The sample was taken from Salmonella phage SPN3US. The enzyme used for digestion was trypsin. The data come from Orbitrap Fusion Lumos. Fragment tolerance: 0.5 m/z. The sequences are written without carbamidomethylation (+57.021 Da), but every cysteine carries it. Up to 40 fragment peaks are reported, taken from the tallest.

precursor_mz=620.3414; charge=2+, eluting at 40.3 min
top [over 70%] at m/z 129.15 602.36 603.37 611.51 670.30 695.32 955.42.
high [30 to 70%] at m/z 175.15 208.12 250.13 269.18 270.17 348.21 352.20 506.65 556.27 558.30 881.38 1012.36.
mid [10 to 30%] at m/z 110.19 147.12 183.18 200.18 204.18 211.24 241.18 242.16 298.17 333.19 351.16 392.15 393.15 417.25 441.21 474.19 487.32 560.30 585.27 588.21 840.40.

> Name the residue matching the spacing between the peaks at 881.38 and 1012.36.
Spacing 130.98 -> methionine (M), residue mass 131.04.

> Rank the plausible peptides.
KVMWHAAQIR, 99%

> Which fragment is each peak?
y6+ (695.32), prec-H2O++ (611.51), y1+ (175.15), y8+ (1012.36), y5+ (558.30), y8++ (506.65), y7+ (881.38), y2-H2O+ (270.17), y6++ (348.21), y9++ (556.27), y4+ (487.32), imm. H (110.19), a2+ (200.18), b2-NH3+ (211.24), y7++ (441.21)

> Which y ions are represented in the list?
y1, y4, y5, y6, y7, y8 and y9.

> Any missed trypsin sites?
1, after K1.

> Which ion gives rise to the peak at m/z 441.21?
mz=441.21; ion=y7++; description=the last 7 residues (WHAAQIR), charge 2+